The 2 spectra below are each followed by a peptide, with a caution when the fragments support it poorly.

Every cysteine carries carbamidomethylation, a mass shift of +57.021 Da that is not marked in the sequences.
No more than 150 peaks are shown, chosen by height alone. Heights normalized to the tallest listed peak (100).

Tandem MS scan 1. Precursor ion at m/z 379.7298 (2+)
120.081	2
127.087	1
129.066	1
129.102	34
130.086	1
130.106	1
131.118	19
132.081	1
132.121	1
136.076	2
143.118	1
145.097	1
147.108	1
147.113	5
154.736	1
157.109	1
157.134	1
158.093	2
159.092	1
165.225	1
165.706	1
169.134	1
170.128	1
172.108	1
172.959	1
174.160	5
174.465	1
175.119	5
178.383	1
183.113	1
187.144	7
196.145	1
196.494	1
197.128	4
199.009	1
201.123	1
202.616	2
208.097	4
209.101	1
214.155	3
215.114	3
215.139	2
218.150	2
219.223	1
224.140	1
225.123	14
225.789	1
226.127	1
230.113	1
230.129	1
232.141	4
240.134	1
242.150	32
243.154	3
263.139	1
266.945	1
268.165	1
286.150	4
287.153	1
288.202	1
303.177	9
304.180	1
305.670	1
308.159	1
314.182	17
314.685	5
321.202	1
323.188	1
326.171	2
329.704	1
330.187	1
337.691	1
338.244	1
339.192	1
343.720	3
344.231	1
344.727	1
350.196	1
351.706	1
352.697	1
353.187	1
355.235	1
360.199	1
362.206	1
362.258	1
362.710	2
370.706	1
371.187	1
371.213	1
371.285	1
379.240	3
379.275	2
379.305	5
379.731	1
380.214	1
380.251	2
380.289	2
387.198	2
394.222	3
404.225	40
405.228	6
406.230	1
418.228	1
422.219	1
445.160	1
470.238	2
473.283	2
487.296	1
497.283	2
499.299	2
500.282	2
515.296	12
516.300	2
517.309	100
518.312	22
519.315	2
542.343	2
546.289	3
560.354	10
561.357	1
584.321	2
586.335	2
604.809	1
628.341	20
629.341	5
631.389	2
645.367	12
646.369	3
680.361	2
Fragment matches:
175.119	y1
303.177	y2
404.225	y3
517.309	y4
129.066	b2
242.150	b3
355.235	b4
157.109	y1-H2O
158.093	y1-NH3
286.150	y2-NH3
387.198	y3-NH3
499.299	y4-H2O
500.282	y4-NH3
224.140	b3-H2O
214.155	a3
371.213	precursor-NH3^2+
379.731	precursor^2+
187.144	internal-LT-CO
197.128	internal-LT-H2O
215.139	internal-LT
230.113	internal-TQ
243.154	b3 M+1
287.153	y2-NH3 M+1
304.180	y2 M+1
405.228	y3 M+1
406.230	y3 M+2
518.312	y4 M+1
519.315	y4 M+2
Assignment: GALLTQR, 0.65
Measured neutral mass: 757.445 Da

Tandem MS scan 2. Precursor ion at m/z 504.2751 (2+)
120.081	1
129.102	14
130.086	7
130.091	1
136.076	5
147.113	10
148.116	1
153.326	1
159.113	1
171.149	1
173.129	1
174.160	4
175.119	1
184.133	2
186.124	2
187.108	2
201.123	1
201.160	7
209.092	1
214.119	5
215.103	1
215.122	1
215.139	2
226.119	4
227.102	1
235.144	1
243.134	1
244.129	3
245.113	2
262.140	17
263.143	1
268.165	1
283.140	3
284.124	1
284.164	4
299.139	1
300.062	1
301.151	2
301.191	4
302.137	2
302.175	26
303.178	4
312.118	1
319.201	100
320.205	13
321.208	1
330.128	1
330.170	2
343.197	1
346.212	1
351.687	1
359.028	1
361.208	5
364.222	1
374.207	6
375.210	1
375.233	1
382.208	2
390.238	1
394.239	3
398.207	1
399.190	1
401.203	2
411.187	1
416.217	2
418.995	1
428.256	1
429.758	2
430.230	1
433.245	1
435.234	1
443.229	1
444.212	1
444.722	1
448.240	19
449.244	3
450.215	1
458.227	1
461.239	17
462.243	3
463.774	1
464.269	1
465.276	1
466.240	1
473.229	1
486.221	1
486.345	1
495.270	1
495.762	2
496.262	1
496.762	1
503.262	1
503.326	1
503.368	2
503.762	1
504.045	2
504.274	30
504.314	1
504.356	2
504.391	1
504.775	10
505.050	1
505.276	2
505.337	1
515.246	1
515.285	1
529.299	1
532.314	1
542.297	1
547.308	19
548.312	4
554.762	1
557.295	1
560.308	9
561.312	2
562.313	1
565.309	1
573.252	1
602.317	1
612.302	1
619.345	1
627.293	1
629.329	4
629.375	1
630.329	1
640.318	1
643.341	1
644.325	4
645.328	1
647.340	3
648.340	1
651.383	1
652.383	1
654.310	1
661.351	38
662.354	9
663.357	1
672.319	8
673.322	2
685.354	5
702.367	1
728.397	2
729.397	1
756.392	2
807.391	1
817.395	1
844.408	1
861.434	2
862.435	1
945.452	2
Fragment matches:
147.113	y1
262.140	y2
361.208	y3
448.240	y4
243.134	b2
560.308	b5
647.340	b6
861.434	b8
129.102	y1-H2O
130.086	y1-NH3
244.129	y2-H2O
245.113	y2-NH3
343.197	y3-H2O
430.230	y4-H2O
374.207	y7-H2O^2+
542.297	b5-H2O
629.329	b6-H2O
728.397	b7-H2O
215.139	a2
532.314	a5
619.345	a6
495.270	precursor-H2O^2+
495.762	precursor-NH3^2+
504.274	precursor^2+
284.124	internal-SVD-H2O
302.137	internal-SVD
120.081	imm. F
148.116	y1 M+1
263.143	y2 M+1
449.244	y4 M+1
496.262	precursor-NH3^2+ M+1
496.762	precursor-NH3^2+ M+2
561.312	b5 M+1
562.313	b5 M+2
630.329	b6-H2O M+1
648.340	b6 M+1
729.397	b7-H2O M+1
862.435	b8 M+1
Assignment: IEVAFSVDK, 0.65
Measured neutral mass: 1006.536 Da

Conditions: Digestion of the proteins employed trypsin. Data acquired on Q Exactive HF.